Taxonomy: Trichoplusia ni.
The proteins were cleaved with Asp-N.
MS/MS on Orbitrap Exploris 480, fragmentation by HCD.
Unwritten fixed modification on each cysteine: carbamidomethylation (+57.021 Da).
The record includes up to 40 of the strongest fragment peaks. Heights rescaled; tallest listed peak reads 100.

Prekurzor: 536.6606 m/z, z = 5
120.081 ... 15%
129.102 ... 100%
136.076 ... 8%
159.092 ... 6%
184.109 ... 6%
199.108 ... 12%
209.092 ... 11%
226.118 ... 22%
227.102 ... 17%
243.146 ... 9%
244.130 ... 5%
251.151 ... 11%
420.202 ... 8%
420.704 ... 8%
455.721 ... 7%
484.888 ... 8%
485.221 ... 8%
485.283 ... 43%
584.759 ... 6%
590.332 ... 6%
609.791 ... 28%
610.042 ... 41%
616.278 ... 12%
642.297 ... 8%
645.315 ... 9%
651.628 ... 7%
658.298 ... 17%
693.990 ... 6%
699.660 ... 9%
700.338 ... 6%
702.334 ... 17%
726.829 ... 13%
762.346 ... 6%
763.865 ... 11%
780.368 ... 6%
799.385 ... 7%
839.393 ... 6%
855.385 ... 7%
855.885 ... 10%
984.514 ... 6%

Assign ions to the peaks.
485.283,y5+
243.146,y5++
645.315,y6+ +C
702.334,y7+ +G
839.393,y8+ +H
420.202,y8++
455.721,y9++ +A
584.759,y11++ +EE
658.298,y12++ +F
726.829,y13++ +H
484.888,y13+++
762.346,y14++ +A
855.385,y15++ +W
616.278,y16+++ +H
699.660,y18+++ +HL
780.368,y20+++ +EL
244.130,b2+ +DK
226.118,b2-H2O+
227.102,b2-NH3+
251.151,int. LH
590.332,int. PELHL
120.081,immonium F
159.092,immonium W
420.704,y8++ 13C
485.221,y13+++ 13C
855.885,y15++ 13C

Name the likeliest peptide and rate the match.
  DKPELHLHWAHFEEAHGCPARAA: confident

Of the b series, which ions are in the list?
b2.

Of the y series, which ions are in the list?
y5, y6, y7, y8, y9, y11, y12, y13, y14, y15, y16, y18 and y20.